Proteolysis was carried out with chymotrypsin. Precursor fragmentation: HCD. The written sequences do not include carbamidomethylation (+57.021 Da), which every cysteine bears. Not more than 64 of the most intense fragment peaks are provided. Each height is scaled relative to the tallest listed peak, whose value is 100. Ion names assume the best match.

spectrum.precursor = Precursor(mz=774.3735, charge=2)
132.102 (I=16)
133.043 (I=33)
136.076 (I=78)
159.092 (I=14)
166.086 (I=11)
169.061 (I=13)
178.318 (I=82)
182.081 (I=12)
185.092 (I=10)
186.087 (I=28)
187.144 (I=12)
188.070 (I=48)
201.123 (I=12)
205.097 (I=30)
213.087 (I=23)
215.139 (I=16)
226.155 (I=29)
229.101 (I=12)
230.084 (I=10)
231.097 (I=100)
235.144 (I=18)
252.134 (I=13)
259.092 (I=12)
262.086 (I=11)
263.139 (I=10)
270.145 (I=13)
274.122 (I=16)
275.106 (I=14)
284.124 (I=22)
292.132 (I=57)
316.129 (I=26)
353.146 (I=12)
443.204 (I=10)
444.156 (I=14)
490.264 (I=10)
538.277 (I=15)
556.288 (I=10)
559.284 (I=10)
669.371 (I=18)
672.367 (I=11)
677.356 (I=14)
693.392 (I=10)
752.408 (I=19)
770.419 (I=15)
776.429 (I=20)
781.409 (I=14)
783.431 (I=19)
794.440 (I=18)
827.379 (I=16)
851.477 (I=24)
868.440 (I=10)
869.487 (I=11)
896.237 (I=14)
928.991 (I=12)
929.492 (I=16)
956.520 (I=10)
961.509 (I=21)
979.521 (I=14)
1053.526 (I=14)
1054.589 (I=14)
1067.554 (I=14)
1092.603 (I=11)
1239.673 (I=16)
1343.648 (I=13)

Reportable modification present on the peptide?
None.

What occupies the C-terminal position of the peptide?
It is tryptophan (W).

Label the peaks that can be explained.
205.097 [y1 +W], 443.204 [b4], 556.288 [b5 +I], 669.371 [b6 +L], 770.419 [b7 +T], 869.487 [b8 +V], 956.520 [b9 +S], 1343.648 [b12 +EEE], 316.129 [y2-H2O], 538.277 [b5-H2O], 752.408 [b7-H2O], 851.477 [b8-H2O], 1067.554 [b10-H2O], 159.092 [imm(W)]

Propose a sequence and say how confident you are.
FAHSILTVSEEEW (0.99)

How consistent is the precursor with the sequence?
Using the theoretical m/z of 774.3725, one obtains an error of +1.3 ppm.

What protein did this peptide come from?
Immunoglobulin heavy constant mu (IGHM, P01871), residues 393 to 405; number of other genes with the same peptide: 1.